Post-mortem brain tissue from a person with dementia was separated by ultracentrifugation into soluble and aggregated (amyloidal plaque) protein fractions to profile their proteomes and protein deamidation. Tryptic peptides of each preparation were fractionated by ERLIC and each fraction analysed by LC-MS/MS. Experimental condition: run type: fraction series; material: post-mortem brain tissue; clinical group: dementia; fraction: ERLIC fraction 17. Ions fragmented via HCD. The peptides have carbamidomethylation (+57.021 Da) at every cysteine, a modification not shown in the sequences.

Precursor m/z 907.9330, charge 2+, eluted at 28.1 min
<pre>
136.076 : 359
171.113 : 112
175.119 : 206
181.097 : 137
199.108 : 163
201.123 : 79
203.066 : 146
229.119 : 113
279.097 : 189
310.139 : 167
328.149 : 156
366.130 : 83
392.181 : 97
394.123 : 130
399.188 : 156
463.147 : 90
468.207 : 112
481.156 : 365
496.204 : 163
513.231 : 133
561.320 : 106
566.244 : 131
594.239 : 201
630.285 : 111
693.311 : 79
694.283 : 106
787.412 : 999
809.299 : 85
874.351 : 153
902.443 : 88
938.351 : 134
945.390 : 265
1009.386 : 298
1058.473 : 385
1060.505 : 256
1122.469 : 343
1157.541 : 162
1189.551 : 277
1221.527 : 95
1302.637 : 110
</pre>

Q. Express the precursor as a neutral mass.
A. 1813.851 Da, where the mass equals 2 times (m/z − 1.00728).

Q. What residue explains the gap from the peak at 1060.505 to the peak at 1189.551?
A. Measured gap 129.046 versus residue mass 129.043: a match to glutamate (E).

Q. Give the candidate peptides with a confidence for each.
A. PTEANLESADPELCIR (0.99)

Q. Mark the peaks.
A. 171.11 (a2), 175.12 (y1), 181.10 (b2-H2O), 199.11 (b2), 310.14 (b3-H2O), 328.15 (b3), 399.19 (b4), 496.20 (b5-NH3), 513.23 (b5), 561.32 (y4), 787.41 (y6), 902.44 (y7), 1060.51 (y9), 1189.55 (y10), 1302.64 (y11)

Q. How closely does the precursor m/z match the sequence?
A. Since the calculated m/z is 907.9331, the error works out to -0.1 ppm.

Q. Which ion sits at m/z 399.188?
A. The ion b4 gives the peak at m/z 399.188; it corresponds to the first 4 residues (PTEA), charge 1+.

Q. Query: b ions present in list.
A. b2, b3, b4 and b5.